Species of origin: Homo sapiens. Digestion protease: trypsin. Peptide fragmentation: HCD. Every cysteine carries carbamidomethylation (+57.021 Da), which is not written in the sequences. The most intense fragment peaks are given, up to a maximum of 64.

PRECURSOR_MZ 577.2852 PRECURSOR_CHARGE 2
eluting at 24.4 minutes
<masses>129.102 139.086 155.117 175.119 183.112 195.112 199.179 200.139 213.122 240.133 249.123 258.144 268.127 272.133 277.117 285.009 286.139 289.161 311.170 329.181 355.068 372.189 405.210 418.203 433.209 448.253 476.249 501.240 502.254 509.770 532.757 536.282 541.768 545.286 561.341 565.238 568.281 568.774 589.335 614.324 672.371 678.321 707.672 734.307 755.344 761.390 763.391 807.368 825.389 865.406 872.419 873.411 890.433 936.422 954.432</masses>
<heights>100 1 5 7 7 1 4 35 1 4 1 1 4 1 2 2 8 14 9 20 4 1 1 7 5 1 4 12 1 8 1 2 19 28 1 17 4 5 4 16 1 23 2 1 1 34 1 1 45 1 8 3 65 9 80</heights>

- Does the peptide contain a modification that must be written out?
  Yes, as follows: oxidation on M6.

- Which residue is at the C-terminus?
  Arginine, symbol R.

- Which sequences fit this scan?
  AKEFLM[Oxidation]ENR, very high

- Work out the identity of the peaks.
  175.119 = y(1); 183.112 = b(2)-NH3; 200.139 = b(2); 240.133 = int KE-H2O; 249.123 = int EF-CO; 258.144 = int KE; 272.133 = y(2)-NH3; 277.117 = int EF; 289.161 = y(2); 311.170 = b(3)-H2O; 329.181 = b(3); 405.210 = int KEF; 418.203 = y(3); 433.209 = b(7)++; 448.253 = a(4); 476.249 = b(4); 501.240 = y(4)-CH4SO; 509.770 = y(8)-CH4SO++; 532.757 = y(8)-H2O++; 541.768 = y(8)++; 545.286 = prec-CH4SO++; 561.341 = a(5); 565.238 = y(4); 568.281 = prec-H2O++; 568.774 = prec-NH3++; 589.335 = b(5); 614.324 = y(5)-CH4SO; 672.371 = b(6)-CH4SO; 678.321 = y(5); 761.390 = y(6)-CH4SO; 825.389 = y(6); 865.406 = b(7); 890.433 = y(7)-CH4SO; 936.422 = y(7)-H2O; 954.432 = y(7)

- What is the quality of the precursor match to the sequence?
  By calculation the m/z is 577.2871, which means an error of -3.4 ppm.

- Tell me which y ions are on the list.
  y1, y2, y3, y4, y5, y6, y7 and y8.

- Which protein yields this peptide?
  CST complex subunit STN1 (STN1, Q9H668), residues 212 to 220.